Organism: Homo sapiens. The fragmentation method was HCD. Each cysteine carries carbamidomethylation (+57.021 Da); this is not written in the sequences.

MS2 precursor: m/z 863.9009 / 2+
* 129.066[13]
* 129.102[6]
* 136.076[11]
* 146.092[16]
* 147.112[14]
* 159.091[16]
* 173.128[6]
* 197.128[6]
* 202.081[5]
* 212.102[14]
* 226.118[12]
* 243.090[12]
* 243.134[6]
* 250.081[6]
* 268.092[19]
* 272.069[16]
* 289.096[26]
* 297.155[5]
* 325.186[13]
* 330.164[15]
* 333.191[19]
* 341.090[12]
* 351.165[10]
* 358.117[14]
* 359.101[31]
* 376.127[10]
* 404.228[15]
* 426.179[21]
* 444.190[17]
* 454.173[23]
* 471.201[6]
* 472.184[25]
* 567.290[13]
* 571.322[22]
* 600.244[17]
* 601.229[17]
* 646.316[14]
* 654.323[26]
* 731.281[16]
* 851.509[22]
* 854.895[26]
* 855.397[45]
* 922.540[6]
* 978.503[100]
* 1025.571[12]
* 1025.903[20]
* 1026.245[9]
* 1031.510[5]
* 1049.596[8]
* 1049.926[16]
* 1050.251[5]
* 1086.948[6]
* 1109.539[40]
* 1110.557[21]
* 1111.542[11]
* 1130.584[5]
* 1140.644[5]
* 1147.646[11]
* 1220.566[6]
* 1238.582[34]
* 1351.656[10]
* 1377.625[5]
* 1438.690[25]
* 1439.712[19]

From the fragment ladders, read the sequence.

For the precursor at m/z 863.9009 in charge state 2+, the neutral mass is 1725.787 Da.

y series read C-terminus first; origin at water plus a proton (19.018):
y1 147.112: +128.094 = K
y2 333.191: +186.079 = W
y3 404.228: +71.037 = A
y4 567.290: +163.062 = Y
y5 654.323: +87.033 = S
y? 978.503: +324.180 = an open gap
y? 1109.539: +131.036 = M
y? 1238.582: +129.043 = E
y? 1351.656: +113.074 = L/I
y? 1438.690: +87.034 = S
Last y -> MH+ (whole peptide): 288.10 = tentatively C(+57.02) + Q, order unknown

b-ion series, N-terminus onward, starting at 1.007 (a proton):
b2 289.096: +288.089 = tentatively C(+57.02) + Q, order unknown
b3 376.127: +87.031 = S

Result: {288.089}SLEM{324.180}SYAWK, incomplete where a mass is shown. Leu and Ile weigh the same, so both are written L.

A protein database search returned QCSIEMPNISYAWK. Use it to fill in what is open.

Gap 288.089 -> QC[Carbamidomethyl] (288.089)
Gap 324.180 -> PNI (324.180)
The peptide's calculated mass is 1725.785 Da.

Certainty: high, 99%
Assigned peaks: y1-H2O at 129.102, immonium Y at 136.076, y1 at 147.112, immonium W at 159.091, internal PN at 212.102, internal IE at 243.134, b2-NH3 at 272.069, b2 at 289.096, internal PNI at 325.186, internal SIE at 330.164, y2 at 333.191, b3-H2O at 358.117, b3-NH3 at 359.101, b3 at 376.127, y3 at 404.228, b4-H2O at 471.201, b4-NH3 at 472.184, y4 at 567.290, b5-H2O at 600.244, b5-NH3 at 601.229, internal PNISYA at 646.316, y5 at 654.323, b6-H2O at 731.281, prec-H2O++ at 854.895, prec-H2O++ M+1 at 855.397, y8 at 978.503, y9 at 1109.539, y10-H2O at 1220.566, y10 at 1238.582, y11 at 1351.656, y12 at 1438.690